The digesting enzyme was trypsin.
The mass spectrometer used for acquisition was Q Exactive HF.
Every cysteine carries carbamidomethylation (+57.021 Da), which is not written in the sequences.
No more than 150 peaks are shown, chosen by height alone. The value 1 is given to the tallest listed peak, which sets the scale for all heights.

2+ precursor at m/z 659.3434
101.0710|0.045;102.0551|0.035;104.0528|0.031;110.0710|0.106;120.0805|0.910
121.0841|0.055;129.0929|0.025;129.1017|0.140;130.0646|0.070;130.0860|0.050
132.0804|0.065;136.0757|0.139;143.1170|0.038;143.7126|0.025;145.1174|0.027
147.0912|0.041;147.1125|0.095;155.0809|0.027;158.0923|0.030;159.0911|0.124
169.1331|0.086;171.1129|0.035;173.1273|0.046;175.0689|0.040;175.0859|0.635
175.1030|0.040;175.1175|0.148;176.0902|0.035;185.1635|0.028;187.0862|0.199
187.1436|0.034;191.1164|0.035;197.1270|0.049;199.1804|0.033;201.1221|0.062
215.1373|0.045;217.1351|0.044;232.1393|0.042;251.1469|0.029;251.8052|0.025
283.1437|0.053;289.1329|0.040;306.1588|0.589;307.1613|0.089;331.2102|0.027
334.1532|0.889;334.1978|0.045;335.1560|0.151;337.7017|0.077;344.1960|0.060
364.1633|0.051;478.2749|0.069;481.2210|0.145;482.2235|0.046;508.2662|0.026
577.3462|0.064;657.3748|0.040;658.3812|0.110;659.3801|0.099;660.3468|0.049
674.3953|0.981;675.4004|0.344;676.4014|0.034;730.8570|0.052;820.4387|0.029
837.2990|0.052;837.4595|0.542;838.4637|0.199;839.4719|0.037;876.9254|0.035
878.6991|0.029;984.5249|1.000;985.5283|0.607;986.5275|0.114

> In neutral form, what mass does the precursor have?
1316.672 Da, which is the difference m/z − 1.00728 multiplied by 2.

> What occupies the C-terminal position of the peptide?
Arginine (R)

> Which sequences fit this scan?
* FWFYPVFVGR - 0.99

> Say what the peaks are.
120.0805 -> Imm-F, 121.0841 -> Imm-F isotope, 136.0757 -> Imm-Y, 158.0923 -> y1-NH3, 159.0911 -> Imm-W, 169.1331 -> internal-PV-CO, 175.1175 -> y1, 197.1270 -> internal-PV, 232.1393 -> y2, 306.1588 -> a2, 307.1613 -> a2 isotope, 331.2102 -> y3, 334.1532 -> b2, 335.1560 -> b2 isotope, 337.7017 -> y6^2+, 344.1960 -> internal-PVF, 478.2749 -> y4, 481.2210 -> b3, 482.2235 -> b3 isotope, 577.3462 -> y5, 657.3748 -> y6-NH3, 674.3953 -> y6, 675.4004 -> y6 isotope, 676.4014 -> y6 2nd isotope, 820.4387 -> y7-NH3, 837.4595 -> y7, 838.4637 -> y7 isotope, 839.4719 -> y7 2nd isotope, 984.5249 -> y8, 985.5283 -> y8 isotope, 986.5275 -> y8 2nd isotope

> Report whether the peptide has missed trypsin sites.
No site was missed.

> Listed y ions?
y1, y2, y3, y4, y5, y6, y7 and y8.

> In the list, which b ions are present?
b2 and b3.

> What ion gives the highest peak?
For m/z 984.5249, the assignment is y8: the last 8 residues (FYPVFVGR), charge 1+.